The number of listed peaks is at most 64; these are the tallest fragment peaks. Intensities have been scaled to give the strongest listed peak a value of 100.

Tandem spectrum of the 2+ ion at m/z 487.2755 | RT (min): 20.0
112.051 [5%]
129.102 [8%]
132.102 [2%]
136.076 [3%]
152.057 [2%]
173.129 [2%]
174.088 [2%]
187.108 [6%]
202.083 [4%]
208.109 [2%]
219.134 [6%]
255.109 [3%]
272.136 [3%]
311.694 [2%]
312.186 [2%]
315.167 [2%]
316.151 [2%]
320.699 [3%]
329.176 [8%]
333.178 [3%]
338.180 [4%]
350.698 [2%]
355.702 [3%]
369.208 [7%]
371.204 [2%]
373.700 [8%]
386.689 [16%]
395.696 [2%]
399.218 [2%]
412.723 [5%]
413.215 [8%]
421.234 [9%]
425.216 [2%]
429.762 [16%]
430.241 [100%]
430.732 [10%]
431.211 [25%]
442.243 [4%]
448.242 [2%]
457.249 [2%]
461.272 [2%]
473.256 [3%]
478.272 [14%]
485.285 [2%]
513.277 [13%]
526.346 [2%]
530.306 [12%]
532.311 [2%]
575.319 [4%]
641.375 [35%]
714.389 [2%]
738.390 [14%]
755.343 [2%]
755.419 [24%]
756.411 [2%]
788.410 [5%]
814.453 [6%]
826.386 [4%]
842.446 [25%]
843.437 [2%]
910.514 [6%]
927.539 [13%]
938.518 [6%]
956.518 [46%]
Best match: DRVAAKNSL (99%)
Modifications: none
Elemental formula: C40H72N14O14
Calculated monoisotopic mass: 972.5352 Da
Mass error: +1.2 ppm
Intensity explained: 38%
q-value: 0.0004
Protein match: Heat shock 70 kDa protein 6 (HSPA6, P17066)
Measured neutral mass: 972.536 Da
Assignments:
m/z 132.10: y1
m/z 219.13: y2
m/z 333.18: y3
m/z 461.27: y4
m/z 532.31: y5
m/z 429.76: y8++
m/z 272.14: b2
m/z 371.20: b3
m/z 442.24: b4
m/z 513.28: b5
m/z 641.38: b6
m/z 755.42: b7
m/z 842.45: b8
m/z 315.17: y3-H2O
m/z 316.15: y3-NH3
m/z 255.11: b2-NH3
m/z 425.22: b4-NH3
m/z 312.19: b6-H2O++
m/z 738.39: b7-NH3
m/z 369.21: b7-H2O++
m/z 412.72: b8-H2O++
m/z 413.22: b8-NH3++
m/z 485.29: a5
m/z 814.45: a8
m/z 478.27: precursor-H2O++

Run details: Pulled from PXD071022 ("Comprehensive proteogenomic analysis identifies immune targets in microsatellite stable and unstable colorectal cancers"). The sample was prepared from Homo sapiens. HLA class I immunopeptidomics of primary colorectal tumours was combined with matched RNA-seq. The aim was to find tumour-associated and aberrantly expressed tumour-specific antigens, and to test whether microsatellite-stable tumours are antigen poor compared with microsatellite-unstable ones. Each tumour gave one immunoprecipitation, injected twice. Sample details: material: primary tumor tissue (colon); clinical group: colorectal adenocarcinoma; extract: HLA class I peptides (W6/32 immunoprecipitation). These are peptides measured without any protease digest. The spectra were recorded on Orbitrap Ascend.